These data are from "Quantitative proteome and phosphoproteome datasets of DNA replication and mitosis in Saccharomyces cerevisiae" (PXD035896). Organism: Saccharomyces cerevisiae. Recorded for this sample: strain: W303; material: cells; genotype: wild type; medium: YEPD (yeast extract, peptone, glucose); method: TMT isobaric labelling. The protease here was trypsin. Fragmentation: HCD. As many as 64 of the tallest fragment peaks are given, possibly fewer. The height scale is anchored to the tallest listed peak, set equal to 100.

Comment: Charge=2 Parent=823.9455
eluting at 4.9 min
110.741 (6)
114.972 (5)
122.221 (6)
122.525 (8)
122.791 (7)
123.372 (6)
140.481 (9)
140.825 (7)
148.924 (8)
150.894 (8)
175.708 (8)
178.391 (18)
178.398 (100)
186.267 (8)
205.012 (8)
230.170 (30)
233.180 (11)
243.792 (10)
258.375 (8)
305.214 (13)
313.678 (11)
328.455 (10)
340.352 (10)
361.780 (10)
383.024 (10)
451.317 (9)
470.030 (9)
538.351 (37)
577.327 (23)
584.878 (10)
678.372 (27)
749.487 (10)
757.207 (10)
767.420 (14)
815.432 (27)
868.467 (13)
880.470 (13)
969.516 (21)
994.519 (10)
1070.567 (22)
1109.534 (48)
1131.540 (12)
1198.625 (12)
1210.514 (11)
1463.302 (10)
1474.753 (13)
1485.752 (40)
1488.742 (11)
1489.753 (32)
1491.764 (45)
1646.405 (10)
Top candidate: [TMTpro]-SGQTTTNDSK[TMTpro], probable, 85%
Modified residues: a TMTpro tag on the N-terminus and a TMTpro tag on K10; Chemical formula: C55[13C]14H117N15[15N]4O26; Measured neutral mass: 1645.876 Da; Order not shown by the fragments: S1-G2
Identified fragments: whole tag at 305.214, y1 at 451.317, y2 at 538.351, b3 at 577.327, b4 at 678.372, y4 at 767.420, p-NH3++ at 815.432, y5 at 868.467, b6 at 880.470, y6 at 969.516, b7 at 994.519, y7 at 1070.567, b8 at 1109.534, y8 at 1198.625